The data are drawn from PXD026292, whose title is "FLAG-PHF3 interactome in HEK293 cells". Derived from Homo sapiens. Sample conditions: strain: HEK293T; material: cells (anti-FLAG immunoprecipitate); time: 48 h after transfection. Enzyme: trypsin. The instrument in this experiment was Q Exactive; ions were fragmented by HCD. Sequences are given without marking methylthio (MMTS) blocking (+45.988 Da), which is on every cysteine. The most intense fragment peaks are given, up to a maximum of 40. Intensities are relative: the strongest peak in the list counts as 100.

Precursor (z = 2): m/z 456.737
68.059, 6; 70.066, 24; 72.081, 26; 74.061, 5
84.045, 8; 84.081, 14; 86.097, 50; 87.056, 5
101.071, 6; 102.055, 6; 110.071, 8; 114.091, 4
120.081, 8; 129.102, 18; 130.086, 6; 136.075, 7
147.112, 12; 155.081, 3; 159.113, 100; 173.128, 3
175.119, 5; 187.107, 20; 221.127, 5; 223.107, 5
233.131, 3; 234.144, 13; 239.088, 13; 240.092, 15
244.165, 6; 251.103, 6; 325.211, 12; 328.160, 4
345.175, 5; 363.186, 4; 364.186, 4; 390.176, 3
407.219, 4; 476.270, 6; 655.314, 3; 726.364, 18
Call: SVSYLESK
Confidence: very strong
Alternatives: -
Calculated mass: 911.4600 Da | Matched intensity: 69% | Bond coverage: 5 of 7 | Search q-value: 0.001 | Organism: Homo sapiens | Measured neutral mass: 911.459 Da | Stretches of unproven order: S1-V2, S3-Y4
Annotation: {"147.112": "y_1 +K", "234.144": "y_2 +S", "363.186": "y_3 +E", "476.270": "y_4 +L", "726.364": "y_6 +SY", "187.107": "b_2 +SV", "129.102": "y_1-H2O", "130.086": "y_1-NH3", "345.175": "y_3-H2O", "159.113": "a_2", "223.107": "int(SY-CO)", "251.103": "int(SY)", "364.186": "int(SYL)", "72.081": "immonium V", "84.045": "immonium E-H2O", "84.081": "immonium K-NH3", "86.097": "immonium L/I", "102.055": "immonium E", "136.075": "immonium Y"}